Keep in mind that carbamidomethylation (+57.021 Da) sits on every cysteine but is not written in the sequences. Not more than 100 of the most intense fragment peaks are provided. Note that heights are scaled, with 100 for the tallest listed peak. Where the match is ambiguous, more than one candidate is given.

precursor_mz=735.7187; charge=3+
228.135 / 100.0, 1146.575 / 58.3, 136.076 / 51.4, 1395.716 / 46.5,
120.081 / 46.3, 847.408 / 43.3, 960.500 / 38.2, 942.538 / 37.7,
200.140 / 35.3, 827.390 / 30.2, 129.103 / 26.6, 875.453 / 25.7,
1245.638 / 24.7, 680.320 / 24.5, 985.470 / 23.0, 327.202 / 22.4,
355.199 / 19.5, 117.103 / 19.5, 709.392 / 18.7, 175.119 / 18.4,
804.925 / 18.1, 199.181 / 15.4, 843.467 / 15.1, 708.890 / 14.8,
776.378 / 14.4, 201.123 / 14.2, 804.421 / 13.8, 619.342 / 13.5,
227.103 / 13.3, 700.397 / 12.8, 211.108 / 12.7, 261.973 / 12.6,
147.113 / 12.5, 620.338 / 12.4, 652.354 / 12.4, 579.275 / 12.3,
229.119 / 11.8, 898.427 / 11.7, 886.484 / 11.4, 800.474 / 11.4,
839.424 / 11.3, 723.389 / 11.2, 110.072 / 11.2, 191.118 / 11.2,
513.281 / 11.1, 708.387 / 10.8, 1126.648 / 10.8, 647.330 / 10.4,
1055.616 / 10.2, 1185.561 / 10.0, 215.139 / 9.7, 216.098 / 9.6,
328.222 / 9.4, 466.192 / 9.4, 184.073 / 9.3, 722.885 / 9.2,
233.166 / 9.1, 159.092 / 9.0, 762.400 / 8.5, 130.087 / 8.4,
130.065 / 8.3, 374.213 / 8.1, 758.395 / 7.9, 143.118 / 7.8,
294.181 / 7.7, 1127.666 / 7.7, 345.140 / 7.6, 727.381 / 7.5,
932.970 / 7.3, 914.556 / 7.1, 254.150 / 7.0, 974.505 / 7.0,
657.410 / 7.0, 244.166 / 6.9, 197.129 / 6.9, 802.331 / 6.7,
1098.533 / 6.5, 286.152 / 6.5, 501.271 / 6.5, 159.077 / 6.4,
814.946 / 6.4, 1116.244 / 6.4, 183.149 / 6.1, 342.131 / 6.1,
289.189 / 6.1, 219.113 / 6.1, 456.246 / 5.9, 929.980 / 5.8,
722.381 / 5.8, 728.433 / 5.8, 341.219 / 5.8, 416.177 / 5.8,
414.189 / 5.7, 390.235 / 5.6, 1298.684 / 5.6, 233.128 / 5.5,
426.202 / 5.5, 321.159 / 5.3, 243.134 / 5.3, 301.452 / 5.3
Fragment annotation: {"175.119": "y1+", "466.192": "y3+", "579.275": "y4+", "680.320": "y5+", "827.390": "y6+", "898.427": "y7+", "985.470": "y8+", "1098.533": "y9+", "1395.716": "y12+", "762.400": "y13++", "875.453": "y15++", "932.970": "y16++", "228.135": "b2+", "341.219": "b3+", "456.246": "b4+", "211.108": "b2-NH3+", "200.140": "a2+", "342.131": "int(DPE)", "355.199": "int(PEK)", "120.081": "F immonium"}
Possible identities: {"VQIDPEKPLSLSAFTLCMR": "99%"}
Chemical formula: C97H161N25O29S2 | Protein: C-reactive protein 3 isoform X1 (crp3, A0AB32TJM2) | Protein's organism: Danio rerio | Neutral mass: 2204.134 Da | Peptide ends: one end was not made by the enzyme | Stretches of unproven order: V1-Q2, P5-E6, P8-S10, C17-M18

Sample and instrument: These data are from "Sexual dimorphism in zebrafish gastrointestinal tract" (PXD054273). The analysed material came from Danio rerio. Sample details: material: gastrointestinal tract. Digest: trypsin. The spectra come from Q Exactive HF, and fragmentation was by HCD.